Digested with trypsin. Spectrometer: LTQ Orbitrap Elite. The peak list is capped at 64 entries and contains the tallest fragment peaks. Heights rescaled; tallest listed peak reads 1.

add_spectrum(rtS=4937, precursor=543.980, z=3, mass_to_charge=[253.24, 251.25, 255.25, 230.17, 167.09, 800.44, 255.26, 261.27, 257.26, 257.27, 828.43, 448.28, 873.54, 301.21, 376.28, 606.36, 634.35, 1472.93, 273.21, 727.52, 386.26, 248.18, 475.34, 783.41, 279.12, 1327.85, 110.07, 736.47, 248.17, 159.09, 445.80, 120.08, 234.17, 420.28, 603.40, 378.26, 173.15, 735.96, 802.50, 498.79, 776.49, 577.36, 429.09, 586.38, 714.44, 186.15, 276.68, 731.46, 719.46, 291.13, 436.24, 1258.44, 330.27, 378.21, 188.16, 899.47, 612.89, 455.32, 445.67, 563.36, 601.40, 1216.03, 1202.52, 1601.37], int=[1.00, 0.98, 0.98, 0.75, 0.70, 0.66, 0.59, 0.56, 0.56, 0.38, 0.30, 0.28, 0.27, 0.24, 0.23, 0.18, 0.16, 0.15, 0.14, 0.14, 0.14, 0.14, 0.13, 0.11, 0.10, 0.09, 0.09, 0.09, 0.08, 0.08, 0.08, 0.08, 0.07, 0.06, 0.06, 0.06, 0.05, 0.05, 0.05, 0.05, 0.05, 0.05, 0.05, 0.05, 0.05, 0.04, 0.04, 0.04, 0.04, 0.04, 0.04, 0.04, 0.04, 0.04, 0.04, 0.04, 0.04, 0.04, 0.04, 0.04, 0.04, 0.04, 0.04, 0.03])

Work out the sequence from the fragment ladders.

Neutral mass 1628.918 Da (precursor m/z 543.980, 3+).

y series read C-terminus first; origin at water plus a proton (19.018):
y1 376.28: +357.26 = K(+229.16)
y2 475.34: +99.06 = V
y3 603.40: +128.06 = Q
y4 731.46: +128.06 = Q
y5 802.50: +71.04 = A
From the final y ion to the full peptide (MH+): 827.43 = residues not identified by this step

b series, reading in from the N-terminus, initial value a proton (1.007):
b1 301.21: +300.20 = A with the terminal +229.16
b2 448.28: +147.07 = F
b3 634.35: +186.07 = W
b4 828.43: +194.08 = H(+57.02)
b5 899.47: +71.04 = A

The assignment is [TMT6plex]-AFWH[Carbamidomethyl]AQQVK[TMT6plex], and calculation gives its mass as 1628.919 Da.

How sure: good, 90%
Peaks accounted for:
* 230.17 = intact tag
* 800.44 = a4
* 828.43 = b4
* 448.28 = b2
* 301.21 = b1
* 376.28 = y1
* 606.36 = a3
* 634.35 = b3
* 273.21 = a1
* 475.34 = y2
* 110.07 = imm. H
* 159.09 = imm. W
* 120.08 = imm. F
* 420.28 = a2
* 603.40 = y3
* 802.50 = y5
* 498.79 = y6++
* 586.38 = y3-NH3
* 714.44 = y4-NH3
* 731.46 = y4
* 899.47 = b5